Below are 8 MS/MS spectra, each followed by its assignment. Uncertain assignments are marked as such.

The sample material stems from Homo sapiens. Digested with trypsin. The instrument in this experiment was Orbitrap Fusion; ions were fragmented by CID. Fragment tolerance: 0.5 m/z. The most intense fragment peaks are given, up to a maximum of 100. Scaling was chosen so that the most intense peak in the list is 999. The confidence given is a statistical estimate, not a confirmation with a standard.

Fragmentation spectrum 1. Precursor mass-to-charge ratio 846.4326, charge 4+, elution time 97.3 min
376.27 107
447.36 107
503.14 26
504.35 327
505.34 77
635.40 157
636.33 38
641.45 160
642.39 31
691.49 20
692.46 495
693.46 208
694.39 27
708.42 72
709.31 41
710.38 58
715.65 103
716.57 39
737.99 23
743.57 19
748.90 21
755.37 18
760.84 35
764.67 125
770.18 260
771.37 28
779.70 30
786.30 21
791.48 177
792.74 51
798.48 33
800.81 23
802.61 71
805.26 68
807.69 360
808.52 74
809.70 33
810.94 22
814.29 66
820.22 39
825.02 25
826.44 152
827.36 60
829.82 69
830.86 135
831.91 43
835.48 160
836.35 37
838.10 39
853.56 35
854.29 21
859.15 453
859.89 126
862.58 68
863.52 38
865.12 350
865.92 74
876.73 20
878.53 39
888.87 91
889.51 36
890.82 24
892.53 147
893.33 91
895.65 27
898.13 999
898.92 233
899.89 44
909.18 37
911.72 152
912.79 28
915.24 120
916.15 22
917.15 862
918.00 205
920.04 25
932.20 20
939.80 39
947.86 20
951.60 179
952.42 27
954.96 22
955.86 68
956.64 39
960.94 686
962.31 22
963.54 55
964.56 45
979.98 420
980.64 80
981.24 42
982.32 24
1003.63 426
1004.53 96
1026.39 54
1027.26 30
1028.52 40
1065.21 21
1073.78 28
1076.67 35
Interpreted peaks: 376.27 (y1), 447.36 (y2), 504.35 (y3), 505.34 (y3 M+1), 635.40 (y4), 636.33 (y4 M+1), 641.45 (b4), 642.39 (b4 M+1), 692.46 (y5), 693.46 (y5 M+1), 715.65 (b18+++), 791.48 (y6), 807.69 (b20+++ or y14-H2O++), 859.15 (y22+++), 862.58 (y7), 863.52 (y7 M+1), 865.12 (y15++), 898.13 (b23+++), 917.15 (b24+++), 963.54 (y8), 1076.67 (y9)
Top hit: (tmt)-APQDPASM(ox)PC(cam)TRPPSAPHYLTAVGMGAK(tmt)
Posterior probability: 0.99
Other candidates: none in contention
Protein match: Ephrin type-A receptor 2 (EPHA2, P29317)

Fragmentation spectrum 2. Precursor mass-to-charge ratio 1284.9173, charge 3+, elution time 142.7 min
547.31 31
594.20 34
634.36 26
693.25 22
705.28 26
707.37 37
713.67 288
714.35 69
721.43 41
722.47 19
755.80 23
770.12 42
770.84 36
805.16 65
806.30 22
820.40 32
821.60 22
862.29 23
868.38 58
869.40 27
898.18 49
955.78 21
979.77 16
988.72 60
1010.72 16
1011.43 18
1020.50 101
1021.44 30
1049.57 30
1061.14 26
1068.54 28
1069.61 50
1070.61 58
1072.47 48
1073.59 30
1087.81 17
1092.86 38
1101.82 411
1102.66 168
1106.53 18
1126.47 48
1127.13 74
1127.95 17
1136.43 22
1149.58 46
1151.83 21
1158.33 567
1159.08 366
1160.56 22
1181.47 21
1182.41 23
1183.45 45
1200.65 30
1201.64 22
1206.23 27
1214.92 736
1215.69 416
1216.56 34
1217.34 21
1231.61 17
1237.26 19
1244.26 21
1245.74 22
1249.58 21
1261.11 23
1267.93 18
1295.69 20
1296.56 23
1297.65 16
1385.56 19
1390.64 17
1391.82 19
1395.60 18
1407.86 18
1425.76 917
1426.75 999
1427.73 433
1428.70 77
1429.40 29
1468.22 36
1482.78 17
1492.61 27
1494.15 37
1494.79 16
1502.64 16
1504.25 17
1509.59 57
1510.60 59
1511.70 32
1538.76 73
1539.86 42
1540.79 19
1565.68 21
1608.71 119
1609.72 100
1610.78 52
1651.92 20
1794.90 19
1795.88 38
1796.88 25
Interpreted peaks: 547.31 (y5), 634.36 (y6), 713.67 (y13++), 721.43 (y7), 722.47 (y7 M+1), 868.38 (y8), 869.40 (y8 M+1), 1049.57 (b7), 1072.47 (y10), 1073.59 (y10 M+1), 1101.82 (b17++), 1158.33 (b18++), 1200.65 (y11), 1201.64 (y11 M+1), 1214.92 (b19++), 1425.76 (y13), 1426.75 (y13 M+1), 1509.59 (b11), 1510.60 (b11 M+1), 1538.76 (y14), 1539.86 (y14 M+1), 1608.71 (b12), 1609.72 (b12 M+1)
Top hit: (tmt)-ALM(ox)DEEDMDDVVDADEYLIPQQGFFSSPSTSR
Posterior probability: 0.75
Other candidates: (tmt)-ALMDEEDM(ox)DDVVDADEYLIPQQGFFSSPSTSR, probability 0.15
Same sequence; the site is what is uncertain.
Protein match: Epidermal growth factor receptor (EGFR, P00533)

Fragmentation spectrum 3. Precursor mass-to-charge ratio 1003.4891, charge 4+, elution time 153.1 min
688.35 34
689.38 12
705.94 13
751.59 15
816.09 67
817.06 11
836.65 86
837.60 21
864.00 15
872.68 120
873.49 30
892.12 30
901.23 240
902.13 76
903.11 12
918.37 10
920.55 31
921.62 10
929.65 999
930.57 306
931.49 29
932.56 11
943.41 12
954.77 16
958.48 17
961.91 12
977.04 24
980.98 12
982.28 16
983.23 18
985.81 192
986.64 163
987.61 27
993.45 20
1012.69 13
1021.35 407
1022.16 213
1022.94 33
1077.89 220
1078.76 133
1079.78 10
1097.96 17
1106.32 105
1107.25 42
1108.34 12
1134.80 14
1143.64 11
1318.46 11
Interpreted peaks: 688.35 (b6), 689.38 (b6 M+1), 836.65 (y14++), 872.68 (b15++), 901.23 (y15++), 929.65 (y16++), 985.81 (b17++ or y17++), 1021.35 (b18++ or y18++), 1077.89 (b19++ or y19++), 1106.32 (b20++)
Top hit: (tmt)-EGGSGAPEQAEC(cam)VELLLALGEPAEELC(cam)EEFLAHAR
Posterior probability: 0.90
Other candidates: none in contention
Protein match: Vacuolar protein sorting-associated protein 51 homolog (VPS51, Q9UID3)

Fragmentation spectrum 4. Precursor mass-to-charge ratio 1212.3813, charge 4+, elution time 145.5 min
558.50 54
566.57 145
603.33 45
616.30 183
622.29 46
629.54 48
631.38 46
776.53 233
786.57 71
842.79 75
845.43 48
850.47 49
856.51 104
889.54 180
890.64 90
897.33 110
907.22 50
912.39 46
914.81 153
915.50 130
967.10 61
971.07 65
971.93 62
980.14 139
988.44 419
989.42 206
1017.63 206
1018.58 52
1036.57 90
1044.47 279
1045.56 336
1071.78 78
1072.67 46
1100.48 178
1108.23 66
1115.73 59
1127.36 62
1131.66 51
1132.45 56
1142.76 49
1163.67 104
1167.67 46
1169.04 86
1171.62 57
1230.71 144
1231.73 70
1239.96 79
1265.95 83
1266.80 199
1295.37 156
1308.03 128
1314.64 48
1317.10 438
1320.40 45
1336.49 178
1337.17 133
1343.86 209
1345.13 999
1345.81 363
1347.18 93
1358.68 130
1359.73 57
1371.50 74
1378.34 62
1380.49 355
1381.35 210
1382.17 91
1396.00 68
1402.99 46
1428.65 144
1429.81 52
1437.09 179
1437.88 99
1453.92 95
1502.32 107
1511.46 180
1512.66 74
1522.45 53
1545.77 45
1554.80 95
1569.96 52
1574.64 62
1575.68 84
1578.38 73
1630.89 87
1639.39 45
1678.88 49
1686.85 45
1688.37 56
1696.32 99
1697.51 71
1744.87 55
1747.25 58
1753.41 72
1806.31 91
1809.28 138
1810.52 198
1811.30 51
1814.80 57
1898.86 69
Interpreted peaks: 558.50 (b3), 566.57 (b8++), 629.54 (b4), 776.53 (b5), 856.51 (y14++), 889.54 (b6), 890.64 (b6 M+1), 1017.63 (b7), 1018.58 (b7 M+1), 1108.23 (y18++), 1131.66 (b8), 1230.71 (b9), 1231.73 (b9 M+1), 1265.95 (y21++), 1317.10 (b22++), 1343.86 (b10), 1345.13 (y23++), 1380.49 (y24++), 1437.09 (y25++), 1554.80 (b12-NH3), 1809.28 (y31++)
Top hit: (tmt)-TNIAFLQNVLNNQQFLAGTVDTQFIDENPELFQLRPAQNR
Posterior probability: 0.90
Other candidates: none in contention
Protein match: Pyruvate carboxylase, mitochondrial (PC, P11498)

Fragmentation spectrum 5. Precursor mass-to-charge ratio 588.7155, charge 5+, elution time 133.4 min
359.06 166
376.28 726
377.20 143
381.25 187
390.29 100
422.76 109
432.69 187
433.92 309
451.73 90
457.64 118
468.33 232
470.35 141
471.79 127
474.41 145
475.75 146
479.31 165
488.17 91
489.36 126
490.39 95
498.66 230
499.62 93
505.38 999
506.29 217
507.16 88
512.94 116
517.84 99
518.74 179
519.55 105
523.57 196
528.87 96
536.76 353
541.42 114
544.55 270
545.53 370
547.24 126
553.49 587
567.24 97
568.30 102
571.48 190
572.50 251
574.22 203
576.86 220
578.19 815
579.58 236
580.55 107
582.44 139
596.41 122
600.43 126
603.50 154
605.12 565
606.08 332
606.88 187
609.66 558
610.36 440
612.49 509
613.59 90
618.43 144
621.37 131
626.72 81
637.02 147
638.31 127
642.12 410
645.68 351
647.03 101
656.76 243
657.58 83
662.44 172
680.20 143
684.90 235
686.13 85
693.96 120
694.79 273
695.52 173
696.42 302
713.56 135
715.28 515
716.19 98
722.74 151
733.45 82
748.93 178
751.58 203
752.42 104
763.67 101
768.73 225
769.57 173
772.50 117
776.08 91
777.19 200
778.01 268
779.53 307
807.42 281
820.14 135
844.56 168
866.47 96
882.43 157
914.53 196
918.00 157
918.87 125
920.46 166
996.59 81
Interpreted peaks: 376.28 (y1), 377.20 (y1 M+1), 505.38 (y2), 553.49 (y8++), 618.43 (y3), 645.68 (y10++), 722.74 (y12++), 748.93 (b12++), 779.53 (b5), 866.47 (b6)
Top hit: (tmt)-YLSSVSSQETQGGPLAPMTGTIEK(tmt)
Posterior probability: 0.99
Other candidates: none in contention
Protein match: Methylcrotonoyl-CoA carboxylase subunit alpha, mitochondrial (MCCC1, Q96RQ3)

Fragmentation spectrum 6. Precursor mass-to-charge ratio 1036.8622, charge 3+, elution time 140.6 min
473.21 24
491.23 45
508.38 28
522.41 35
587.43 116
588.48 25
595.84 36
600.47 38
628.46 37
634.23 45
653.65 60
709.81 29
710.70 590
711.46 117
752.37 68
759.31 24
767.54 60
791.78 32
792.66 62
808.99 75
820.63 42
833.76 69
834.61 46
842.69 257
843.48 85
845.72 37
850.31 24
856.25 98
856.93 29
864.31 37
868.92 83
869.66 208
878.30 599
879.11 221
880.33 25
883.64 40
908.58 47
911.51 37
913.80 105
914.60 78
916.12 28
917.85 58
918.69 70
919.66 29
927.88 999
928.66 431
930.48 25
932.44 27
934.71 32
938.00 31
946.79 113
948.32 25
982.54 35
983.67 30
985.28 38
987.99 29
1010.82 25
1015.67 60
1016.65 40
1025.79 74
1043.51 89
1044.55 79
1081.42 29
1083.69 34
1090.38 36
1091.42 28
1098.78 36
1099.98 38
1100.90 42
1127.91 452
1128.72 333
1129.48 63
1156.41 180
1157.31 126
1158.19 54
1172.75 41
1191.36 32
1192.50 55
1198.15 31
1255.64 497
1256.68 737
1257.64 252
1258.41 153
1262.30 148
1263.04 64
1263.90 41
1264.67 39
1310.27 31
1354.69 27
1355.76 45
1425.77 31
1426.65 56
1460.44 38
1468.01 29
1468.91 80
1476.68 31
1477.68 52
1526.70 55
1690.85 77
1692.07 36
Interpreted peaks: 491.23 (y4), 587.43 (b3), 588.48 (b3 M+1), 710.70 (b8++), 842.69 (b10++), 868.92 (b11-H2O++), 878.30 (b11++), 927.88 (b12++), 930.48 (y7), 1043.51 (y8), 1172.75 (b6-H2O), 1255.64 (y10), 1354.69 (y11), 1425.77 (y12), 1526.70 (y13)
Top hit: (tmt)-ELDK(tmt)VFNDYTAVPDLYFENAMR
Posterior probability: 0.99
Other candidates: none in contention
Protein match: Endothelin-converting enzyme 1 (ECE1, P42892)

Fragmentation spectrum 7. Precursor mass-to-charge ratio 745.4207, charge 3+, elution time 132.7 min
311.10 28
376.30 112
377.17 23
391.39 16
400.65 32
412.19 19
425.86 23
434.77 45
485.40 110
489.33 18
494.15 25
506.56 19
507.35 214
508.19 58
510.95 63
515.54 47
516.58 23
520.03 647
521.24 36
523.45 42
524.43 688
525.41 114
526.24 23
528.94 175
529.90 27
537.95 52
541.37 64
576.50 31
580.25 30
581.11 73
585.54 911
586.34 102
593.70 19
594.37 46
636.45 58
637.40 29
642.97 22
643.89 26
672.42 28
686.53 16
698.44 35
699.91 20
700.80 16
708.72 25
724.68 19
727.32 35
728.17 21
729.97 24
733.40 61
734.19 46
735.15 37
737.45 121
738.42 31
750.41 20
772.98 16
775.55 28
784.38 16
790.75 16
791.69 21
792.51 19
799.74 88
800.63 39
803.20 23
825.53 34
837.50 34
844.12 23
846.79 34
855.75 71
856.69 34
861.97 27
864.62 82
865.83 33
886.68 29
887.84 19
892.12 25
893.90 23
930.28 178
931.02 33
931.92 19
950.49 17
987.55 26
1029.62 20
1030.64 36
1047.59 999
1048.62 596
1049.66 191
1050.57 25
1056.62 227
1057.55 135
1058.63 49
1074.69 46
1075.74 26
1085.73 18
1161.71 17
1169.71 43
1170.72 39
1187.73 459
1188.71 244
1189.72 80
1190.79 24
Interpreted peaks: 376.30 (y1), 377.17 (y1 M+1), 507.35 (y2), 508.19 (y2 M+1), 524.43 (y7++), 528.94 (b8-H2O++), 585.54 (b9-H2O++), 594.37 (b9++), 636.45 (y3), 637.40 (y3 M+1), 698.44 (b4), 737.45 (y4), 738.42 (y4 M+1), 864.62 (b14++), 886.68 (b6), 887.84 (b6 M+1), 930.28 (b15++), 987.55 (b7), 1029.62 (y7-H2O), 1047.59 (y7), 1048.62 (y7 M+1), 1056.62 (b8-H2O), 1057.55 (b8-H2O M+1), 1074.69 (b8), 1075.74 (b8 M+1), 1169.71 (b9-H2O), 1187.73 (b9), 1188.71 (b9 M+1)
Top hit: (tmt)-LNLQTSTSIPNVTEMK(tmt)
Posterior probability: 0.99
Other candidates: none in contention
Protein match: Integrin alpha-2 (ITGA2, P17301)

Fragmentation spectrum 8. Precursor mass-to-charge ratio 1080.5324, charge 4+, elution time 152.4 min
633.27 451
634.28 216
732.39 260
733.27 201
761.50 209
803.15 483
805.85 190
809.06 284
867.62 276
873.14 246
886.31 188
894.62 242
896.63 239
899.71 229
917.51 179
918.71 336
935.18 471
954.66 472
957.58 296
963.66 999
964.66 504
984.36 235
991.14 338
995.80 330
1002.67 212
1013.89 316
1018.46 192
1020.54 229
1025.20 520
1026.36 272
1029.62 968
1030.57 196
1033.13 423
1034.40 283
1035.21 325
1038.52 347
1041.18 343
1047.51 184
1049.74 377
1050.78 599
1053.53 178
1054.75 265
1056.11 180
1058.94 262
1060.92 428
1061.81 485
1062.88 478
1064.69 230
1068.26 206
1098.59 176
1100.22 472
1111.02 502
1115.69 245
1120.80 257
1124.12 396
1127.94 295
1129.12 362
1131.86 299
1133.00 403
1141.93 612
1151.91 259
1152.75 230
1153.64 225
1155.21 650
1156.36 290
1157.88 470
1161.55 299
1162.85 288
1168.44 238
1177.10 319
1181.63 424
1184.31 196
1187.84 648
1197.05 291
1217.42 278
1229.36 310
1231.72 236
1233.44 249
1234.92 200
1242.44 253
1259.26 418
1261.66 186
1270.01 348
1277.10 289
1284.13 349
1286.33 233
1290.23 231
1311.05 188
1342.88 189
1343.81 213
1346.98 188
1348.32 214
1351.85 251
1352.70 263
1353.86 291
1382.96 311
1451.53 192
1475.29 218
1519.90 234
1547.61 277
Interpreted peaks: none
Top hit: not identified